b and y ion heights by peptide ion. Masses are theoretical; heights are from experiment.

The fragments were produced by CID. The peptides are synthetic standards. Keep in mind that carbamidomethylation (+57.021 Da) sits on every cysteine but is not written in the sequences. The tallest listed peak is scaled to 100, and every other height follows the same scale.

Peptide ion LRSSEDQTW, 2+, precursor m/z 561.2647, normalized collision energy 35
917.432 / 100 b8; 852.337 / 10 y7; 816.385 / 43 b7
688.326 / 13 b6; 573.299 / 13 b5; 549.230 / 6 y4
504.723 / 1 y8++; 459.220 / 24 b8++; 444.257 / 4 b4
434.203 / 4 y3; 408.696 / 2 b7++; 357.224 / 2 b3
344.667 / 1 b6++; 306.145 / 32 y2; 270.192 / 7 b2
205.097 / 39 y1

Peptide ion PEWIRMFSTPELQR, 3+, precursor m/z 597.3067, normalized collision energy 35
1148.556 / 6 b9; 1047.508 / 3 b8; 960.476 / 2 b7
846.930 / 29 y13++; 830.437 / 9 y7; 813.408 / 2 b6
808.401 / 1 b13++; 782.409 / 100 y12++; 744.371 / 3 b12++
743.405 / 5 y6; 689.369 / 14 y11++; 687.829 / 2 b11++
682.367 / 2 b5; 642.357 / 38 y5; 632.827 / 7 y10++
574.781 / 6 b9++; 554.776 / 4 y9++; 545.304 / 6 y4
526.266 / 2 b4; 524.258 / 6 b8++; 480.742 / 7 b7++
416.262 / 6 y3; 413.182 / 3 b3; 407.207 / 2 b6++
372.206 / 3 y6++; 341.687 / 2 b5++; 321.682 / 18 y5++
227.103 / 9 b2

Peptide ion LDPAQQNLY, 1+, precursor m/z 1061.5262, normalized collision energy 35
880.452 / 100 b8; 833.415 / 91 y7; 767.368 / 17 b7
665.325 / 4 y5; 653.325 / 13 b6; 537.267 / 4 y4
525.267 / 4 b5

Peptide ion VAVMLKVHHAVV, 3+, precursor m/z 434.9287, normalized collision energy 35
602.355 / 37 y11++; 593.350 / 94 b11++; 566.837 / 100 y10++
562.310 / 1 y5; 543.816 / 11 b10++; 517.302 / 34 y9++
514.306 / 1 b5; 508.297 / 25 b9++; 451.782 / 5 y8++
425.251 / 4 y4; 401.222 / 3 b4; 321.704 / 2 b6++
288.192 / 2 y3; 270.181 / 3 b3; 217.155 / 2 y2
171.113 / 16 b2

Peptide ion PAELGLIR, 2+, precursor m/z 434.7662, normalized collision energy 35
771.472 / 42 y7; 700.435 / 100 y6; 694.413 / 4 b7
581.329 / 6 b6; 571.393 / 58 y5; 468.245 / 2 b5
458.309 / 90 y4; 411.224 / 31 b4; 401.287 / 9 y3
298.140 / 44 b3; 288.203 / 10 y2; 286.200 / 2 y5++
175.119 / 7 y1; 169.097 / 35 b2

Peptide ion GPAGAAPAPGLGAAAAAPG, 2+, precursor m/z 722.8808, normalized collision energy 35
1219.643 / 1 y16; 1201.632 / 100 b16; 1130.595 / 18 b15
1091.584 / 4 y14; 1059.558 / 4 b14; 1020.547 / 11 y13
988.521 / 4 b13; 923.495 / 2 y12; 917.484 / 2 b12
860.462 / 5 b11; 852.457 / 31 y11; 755.405 / 1 y10
698.383 / 3 y9; 690.357 / 6 b9; 593.304 / 28 b8
585.299 / 3 y8; 528.278 / 1 y7; 522.267 / 1 b7
457.241 / 2 y6; 425.214 / 7 b6; 386.203 / 2 y5
354.177 / 2 b5; 315.166 / 8 y4; 244.129 / 29 y3

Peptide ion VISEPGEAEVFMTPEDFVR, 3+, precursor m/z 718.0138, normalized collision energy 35
1390.656 / 3 b13; 1289.608 / 10 b12; 1158.568 / 16 b11
1141.535 / 6 y9; 1011.499 / 16 b10; 994.466 / 19 y8
970.441 / 6 y17++; 912.431 / 10 b9; 863.426 / 48 y7
862.403 / 13 y15++; 813.877 / 6 y14++; 783.388 / 6 b8
762.378 / 100 y6; 685.326 / 6 y11++; 665.325 / 10 y5
620.805 / 3 y10++; 583.309 / 10 b6; 571.271 / 23 y9++
536.283 / 6 y4; 497.737 / 10 y8++; 432.217 / 10 y7++
429.234 / 16 b4; 421.256 / 3 y3; 381.693 / 16 y6++

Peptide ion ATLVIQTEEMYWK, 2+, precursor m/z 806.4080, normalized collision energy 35
1465.703 / 16 b12; 1439.724 / 3 y11; 1326.640 / 19 y10
1279.624 / 22 b11; 1227.571 / 100 y9; 1116.561 / 26 b10
1114.487 / 88 y8; 986.429 / 72 y7; 985.520 / 13 b9
885.381 / 34 y6; 856.477 / 10 b8; 770.889 / 3 y12++
756.339 / 29 y5; 727.435 / 12 b7; 720.366 / 16 y11++
663.824 / 3 y10++; 627.296 / 29 y4; 626.387 / 12 b6
614.289 / 6 y9++; 498.329 / 27 b5; 496.255 / 37 y3
385.245 / 31 b4; 333.192 / 20 y2; 286.176 / 8 b3

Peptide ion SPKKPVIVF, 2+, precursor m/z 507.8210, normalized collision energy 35
849.556 / 7 b8; 830.550 / 2 y7; 750.487 / 20 b7
702.455 / 3 y6; 637.403 / 9 b6; 574.360 / 2 y5
464.305 / 3 y8++; 441.282 / 2 b4; 425.281 / 100 b8++
415.779 / 16 y7++; 375.747 / 10 b7++; 319.205 / 3 b6++
313.187 / 2 b3; 265.155 / 13 y2; 185.092 / 6 b2
166.086 / 6 y1

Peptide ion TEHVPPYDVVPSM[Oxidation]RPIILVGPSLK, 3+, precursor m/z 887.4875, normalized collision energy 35
1147.153 / 5 y21++; 1097.619 / 100 y20++; 1049.093 / 1 y19++
917.961 / 1 b16++; 861.419 / 4 b15++; 826.540 / 2 y8
762.453 / 2 y14++; 467.225 / 11 b4; 368.156 / 6 b3

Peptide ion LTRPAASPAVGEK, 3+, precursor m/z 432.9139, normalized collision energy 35
697.399 / 34 b7; 687.367 / 7 y7; 610.367 / 20 b6
600.335 / 62 y6; 592.325 / 12 y12++; 575.814 / 1 b12++
541.801 / 10 y11++; 539.330 / 6 b5; 503.282 / 14 y5
482.782 / 8 b10++; 463.751 / 2 y10++; 415.224 / 2 y9++
397.730 / 6 b8++; 379.706 / 2 y8++; 371.240 / 6 b3
349.203 / 100 b7++; 344.187 / 30 y7++; 333.177 / 10 y3
305.687 / 10 b6++; 300.671 / 98 y6++; 270.169 / 2 b5++
215.139 / 3 b2; 147.113 / 2 y1

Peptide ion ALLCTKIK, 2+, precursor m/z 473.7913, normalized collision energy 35
800.470 / 28 b7; 762.454 / 91 y6; 687.386 / 8 b6
649.370 / 66 y5; 559.291 / 3 b5; 489.340 / 18 y4
458.243 / 3 b4; 438.273 / 26 y7++; 388.292 / 5 y3
381.731 / 100 y6++; 325.189 / 2 y5++; 298.213 / 8 b3
260.197 / 8 y2; 185.128 / 23 b2; 147.113 / 5 y1

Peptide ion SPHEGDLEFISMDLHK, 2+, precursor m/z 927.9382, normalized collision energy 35
1533.725 / 3 y13; 1458.621 / 1 b13; 1404.683 / 4 y12
1232.634 / 3 y10; 1125.521 / 3 b10; 1119.550 / 2 y9
990.508 / 3 y8; 884.422 / 1 y15++; 865.369 / 1 b8
854.885 / 3 b15++; 843.439 / 2 y7; 835.896 / 100 y14++
767.366 / 1 y13++; 730.355 / 4 y6; 397.256 / 2 y3